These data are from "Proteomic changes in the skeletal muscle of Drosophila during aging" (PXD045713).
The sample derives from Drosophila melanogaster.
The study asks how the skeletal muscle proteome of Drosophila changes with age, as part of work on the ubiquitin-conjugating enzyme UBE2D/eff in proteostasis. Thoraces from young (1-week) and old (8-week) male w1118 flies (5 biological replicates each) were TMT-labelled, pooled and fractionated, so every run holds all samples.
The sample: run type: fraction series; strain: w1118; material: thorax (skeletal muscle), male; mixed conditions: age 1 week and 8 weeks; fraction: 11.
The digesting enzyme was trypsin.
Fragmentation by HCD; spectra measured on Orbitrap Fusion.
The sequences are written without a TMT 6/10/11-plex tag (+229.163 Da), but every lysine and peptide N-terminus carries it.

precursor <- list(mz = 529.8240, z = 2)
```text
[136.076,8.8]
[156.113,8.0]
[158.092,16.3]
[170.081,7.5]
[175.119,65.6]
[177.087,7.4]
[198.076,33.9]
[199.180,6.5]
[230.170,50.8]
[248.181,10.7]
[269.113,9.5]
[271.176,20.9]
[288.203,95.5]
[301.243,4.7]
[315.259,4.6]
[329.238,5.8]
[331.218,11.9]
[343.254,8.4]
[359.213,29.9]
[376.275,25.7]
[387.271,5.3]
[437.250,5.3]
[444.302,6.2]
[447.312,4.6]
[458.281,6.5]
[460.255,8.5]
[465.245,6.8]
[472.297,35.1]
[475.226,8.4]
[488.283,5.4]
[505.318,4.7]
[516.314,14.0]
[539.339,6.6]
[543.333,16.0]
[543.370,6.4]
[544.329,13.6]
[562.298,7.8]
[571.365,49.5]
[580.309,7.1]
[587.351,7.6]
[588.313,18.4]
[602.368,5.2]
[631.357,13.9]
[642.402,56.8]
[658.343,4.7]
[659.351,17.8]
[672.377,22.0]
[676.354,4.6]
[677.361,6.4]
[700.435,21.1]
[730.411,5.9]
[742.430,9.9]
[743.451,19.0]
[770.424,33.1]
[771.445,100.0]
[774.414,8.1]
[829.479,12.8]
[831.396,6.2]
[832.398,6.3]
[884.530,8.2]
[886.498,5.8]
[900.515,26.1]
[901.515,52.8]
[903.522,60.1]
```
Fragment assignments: 158.092 = y(1)-NH3; 175.119 = y(1); 230.170 = intact tag; 271.176 = y(2)-NH3; 288.203 = y(2); 331.218 = a(1); 359.213 = b(1); 444.302 = a(2); 472.297 = b(2); 488.283 = y(4); 543.370 = a(3); 571.365 = b(3); 587.351 = y(5); 642.402 = b(4); 700.435 = y(6); 743.451 = a(5); 771.445 = b(5); 884.530 = b(6)
Top candidate: ELVAELR (strong)
PTMs: only the fixed ones | Molecular formula: C44[13C]4H84N11[15N]O14 | Calculated monoisotopic mass: 1057.6334 Da | Matched intensity: 51% | Backbone bonds with an ion: 6 of 6 | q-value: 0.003